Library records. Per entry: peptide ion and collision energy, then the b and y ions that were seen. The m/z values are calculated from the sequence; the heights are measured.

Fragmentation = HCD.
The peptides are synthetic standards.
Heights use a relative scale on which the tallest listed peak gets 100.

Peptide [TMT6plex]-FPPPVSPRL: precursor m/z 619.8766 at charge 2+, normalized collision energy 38
pk 334.708 9 = y6(2+), pk 377.239 100 = b1, pk 383.235 21 = y7(2+), pk 385.256 6 = y3, pk 431.761 14 = y8(2+), pk 472.288 5 = y4, pk 474.291 10 = b2, pk 554.329 6 = b8(2+)
pk 571.356 3 = y5, pk 668.409 13 = y6, pk 765.462 18 = y7, pk 767.465 4 = b5, pk 854.497 5 = b6, pk 862.515 91 = y8

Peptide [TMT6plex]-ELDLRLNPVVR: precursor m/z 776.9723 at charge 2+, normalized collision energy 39
pk 175.119 100 = y1, pk 274.187 11 = y2, pk 359.213 46 = b1, pk 373.256 2 = y3, pk 427.272 2 = y7(2+), pk 428.758 8 = b5(2+), pk 470.309 35 = y4, pk 472.297 22 = b2
pk 483.814 49 = y8(2+), pk 541.327 3 = y9(2+), pk 542.322 9 = b7(2+), pk 584.352 12 = y5, pk 587.324 100 = b3, pk 590.848 9 = b8(2+), pk 597.870 4 = y10(2+), pk 640.382 6 = b9(2+)
pk 689.916 4 = b10(2+), pk 697.436 25 = y6, pk 700.408 18 = b4, pk 856.509 7 = b5, pk 966.621 10 = y8, pk 1083.636 6 = b7

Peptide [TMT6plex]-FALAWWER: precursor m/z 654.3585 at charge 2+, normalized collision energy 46
pk 175.119 100 = y1, pk 304.162 9 = y2, pk 377.239 55 = b1, pk 448.276 84 = b2, pk 490.241 9 = y3, pk 561.360 91 = b3, pk 632.397 79 = b4, pk 676.320 7 = y4
pk 747.357 8 = y5, pk 818.476 7 = b5, pk 860.441 5 = y6, pk 931.478 8 = y7

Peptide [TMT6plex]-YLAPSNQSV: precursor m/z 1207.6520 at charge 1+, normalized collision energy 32
pk 393.234 40 = b1, pk 447.220 2 = y4, pk 506.318 77 = b2, pk 577.355 100 = b3, pk 631.305 27 = y6, pk 674.407 3 = b4, pk 702.342 6 = y7, pk 761.440 10 = b5
pk 875.482 11 = b6, pk 1003.541 12 = b7, pk 1090.573 5 = b8

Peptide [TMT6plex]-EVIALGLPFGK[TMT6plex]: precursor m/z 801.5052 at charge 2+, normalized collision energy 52
pk 359.213 100 = b1, pk 376.276 6 = y1, pk 433.297 10 = y2, pk 458.281 56 = b2, pk 571.365 30 = b3, pk 580.366 5 = y3, pk 642.402 20 = b4, pk 677.418 8 = y4
pk 755.486 3 = b5, pk 812.508 3 = b6

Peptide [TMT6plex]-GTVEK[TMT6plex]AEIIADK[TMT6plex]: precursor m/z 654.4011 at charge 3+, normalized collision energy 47
pk 287.192 22 = b1, pk 376.276 100 = y1, pk 388.239 46 = b2, pk 487.308 46 = b3, pk 491.303 19 = y2, pk 522.826 17 = b6(2+), pk 562.340 31 = y3, pk 587.348 61 = b7(2+)
pk 616.350 37 = b4, pk 643.890 11 = b8(2+), pk 673.426 2 = y8(2+), pk 675.424 17 = y4, pk 700.432 2 = b9(2+), pk 735.950 1 = b10(2+), pk 737.948 1 = y9(2+), pk 787.482 3 = y10(2+)
pk 788.508 11 = y5, pk 793.464 3 = b11(2+), pk 917.551 5 = y6, pk 973.608 4 = b5, pk 988.588 10 = y7, pk 1044.645 2 = b6, pk 1173.688 5 = b7, pk 1286.772 2 = b8

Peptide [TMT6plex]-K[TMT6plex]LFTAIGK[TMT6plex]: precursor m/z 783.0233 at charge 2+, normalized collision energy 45
pk 376.276 84 = y1, pk 433.297 62 = y2, pk 474.818 12 = b4(2+), pk 546.381 17 = y3, pk 587.428 100 = b1, pk 617.418 20 = y4, pk 700.512 36 = b2, pk 718.466 12 = y5
pk 847.581 43 = b3, pk 865.534 19 = y6, pk 948.628 20 = b4, pk 978.619 15 = y7, pk 1019.665 25 = b5

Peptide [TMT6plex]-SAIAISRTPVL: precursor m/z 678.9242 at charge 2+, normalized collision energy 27
pk 317.202 35 = b1, pk 328.223 45 = y3, pk 388.239 38 = b2, pk 429.271 19 = y4, pk 464.793 36 = b7(2+), pk 501.323 61 = b3, pk 515.316 58 = b8(2+), pk 572.361 34 = b4
pk 613.377 100 = b10(2+), pk 672.404 33 = y6, pk 685.445 41 = b5, pk 772.477 9 = b6, pk 785.488 14 = y7, pk 856.525 44 = y8, pk 969.609 20 = y9, pk 1029.625 8 = b8
pk 1040.646 18 = y10

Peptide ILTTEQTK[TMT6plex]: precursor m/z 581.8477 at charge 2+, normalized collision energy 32
pk 227.175 73 = b2, pk 328.223 20 = b3, pk 376.276 55 = y1, pk 418.240 7 = y5(2+), pk 468.764 13 = y6(2+), pk 477.323 100 = y2, pk 525.306 9 = y7(2+), pk 605.382 97 = y3
pk 734.425 56 = y4, pk 835.472 66 = y5, pk 936.520 89 = y6